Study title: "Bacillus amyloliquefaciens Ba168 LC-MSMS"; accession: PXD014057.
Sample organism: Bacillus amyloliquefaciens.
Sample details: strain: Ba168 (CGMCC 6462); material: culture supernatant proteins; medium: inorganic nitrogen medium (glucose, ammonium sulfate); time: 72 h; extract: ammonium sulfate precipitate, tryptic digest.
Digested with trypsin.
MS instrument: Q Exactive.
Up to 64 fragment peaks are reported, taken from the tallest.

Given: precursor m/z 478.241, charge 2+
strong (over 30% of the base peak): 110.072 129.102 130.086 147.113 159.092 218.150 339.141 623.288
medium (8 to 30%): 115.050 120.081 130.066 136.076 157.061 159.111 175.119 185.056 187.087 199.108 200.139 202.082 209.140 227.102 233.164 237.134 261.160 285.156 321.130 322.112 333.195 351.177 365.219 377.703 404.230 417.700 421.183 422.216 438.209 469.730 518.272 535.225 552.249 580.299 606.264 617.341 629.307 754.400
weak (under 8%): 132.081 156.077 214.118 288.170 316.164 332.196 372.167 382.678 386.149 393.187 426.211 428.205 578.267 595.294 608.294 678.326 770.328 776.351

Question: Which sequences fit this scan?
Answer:
1) SNHVNAWK (prob. 99%)

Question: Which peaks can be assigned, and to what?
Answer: y1+ (147.11); y2+ (333.20); y3+ (404.23); y4+ (518.27); y5+ (617.34); y6+ (754.40); y6++ (377.70); b2+ (202.08); b3+ (339.14); b4+ (438.21); b5+ (552.25); b6+ (623.29); y1-H2O+ (129.10); y1-NH3+ (130.09); y2-NH3+ (316.16); y7-NH3++ (426.21); b2-NH3+ (185.06); b3-H2O+ (321.13); b3-NH3+ (322.11); b4-NH3+ (421.18); b5-NH3+ (535.23); b6-NH3+ (606.26); a6+ (595.29); p-NH3++ (469.73); internal HV-CO (209.14); internal VN (214.12); internal HV (237.13); internal VNA (285.16); internal NHV (351.18); internal NAW (372.17); internal HVNA (422.22); immonium H (110.07); immonium W (159.09)

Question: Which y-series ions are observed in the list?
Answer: y1, y2, y3, y4, y5 and y6.